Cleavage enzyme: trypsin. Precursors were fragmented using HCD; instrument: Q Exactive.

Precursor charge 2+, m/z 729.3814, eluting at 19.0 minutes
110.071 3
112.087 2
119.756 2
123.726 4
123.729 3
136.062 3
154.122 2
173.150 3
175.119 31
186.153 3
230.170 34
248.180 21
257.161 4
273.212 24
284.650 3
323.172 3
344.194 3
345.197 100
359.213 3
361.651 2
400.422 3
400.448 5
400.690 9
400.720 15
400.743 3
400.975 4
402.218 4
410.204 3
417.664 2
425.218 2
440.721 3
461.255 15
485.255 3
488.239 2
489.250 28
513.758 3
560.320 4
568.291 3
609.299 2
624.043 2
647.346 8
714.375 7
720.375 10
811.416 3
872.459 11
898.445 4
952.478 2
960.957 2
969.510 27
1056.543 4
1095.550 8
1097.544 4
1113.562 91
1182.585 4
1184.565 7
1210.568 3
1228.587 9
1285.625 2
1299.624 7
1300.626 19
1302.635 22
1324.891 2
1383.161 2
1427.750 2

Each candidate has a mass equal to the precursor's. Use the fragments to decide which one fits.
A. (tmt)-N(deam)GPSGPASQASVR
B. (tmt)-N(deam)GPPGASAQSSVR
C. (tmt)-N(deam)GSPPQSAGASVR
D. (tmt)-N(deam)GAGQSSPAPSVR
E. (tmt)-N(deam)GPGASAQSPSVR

C, that is, (tmt)-N(deam)GSPPQSAGASVR.

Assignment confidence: 99%
Matched peaks:
* 112.087 = immonium R-NH3
* 175.119 = y1
* 230.170 = tag ion
* 257.161 = y2-NH3
* 323.172 = PPQ internal
* 344.194 = y3-NH3
* 345.197 = b1
* 402.218 = b2
* 410.204 = SPPQ internal
* 461.255 = a3
* 485.255 = y10 2+
* 489.250 = b3
* 560.320 = y6
* 568.291 = b4-H2O
* 647.346 = y7
* 720.375 = precursor-H2O 2+
* 811.416 = b6
* 872.459 = y9
* 898.445 = b7
* 952.478 = y10-NH3
* 969.510 = y10
* 1056.543 = y11
* 1095.550 = y12-H2O
* 1097.544 = b10
* 1113.562 = y12
* 1184.565 = b11